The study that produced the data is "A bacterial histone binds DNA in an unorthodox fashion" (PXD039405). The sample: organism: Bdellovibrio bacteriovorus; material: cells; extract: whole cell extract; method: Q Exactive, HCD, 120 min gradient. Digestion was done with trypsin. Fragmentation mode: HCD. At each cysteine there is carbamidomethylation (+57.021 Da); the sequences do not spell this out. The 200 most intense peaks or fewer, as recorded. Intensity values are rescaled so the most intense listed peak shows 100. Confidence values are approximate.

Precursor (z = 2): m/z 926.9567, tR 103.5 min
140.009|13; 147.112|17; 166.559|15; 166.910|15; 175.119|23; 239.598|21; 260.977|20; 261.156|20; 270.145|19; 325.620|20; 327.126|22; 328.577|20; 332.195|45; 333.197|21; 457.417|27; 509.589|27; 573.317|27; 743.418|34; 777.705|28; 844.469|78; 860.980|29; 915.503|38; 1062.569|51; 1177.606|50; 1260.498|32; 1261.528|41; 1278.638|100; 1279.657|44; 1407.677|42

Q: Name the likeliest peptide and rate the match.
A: ISSSAETDFATAVNGNLR - high, 99%

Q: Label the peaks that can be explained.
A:
  175.119 y1
  573.317 y5
  743.418 y7
  844.469 y8
  915.503 y9
  1062.569 y10
  1177.606 y11
  1278.638 y12
  1407.677 y13
  270.145 b3-H2O

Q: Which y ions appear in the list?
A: y1, y5, y7, y8, y9, y10, y11, y12 and y13.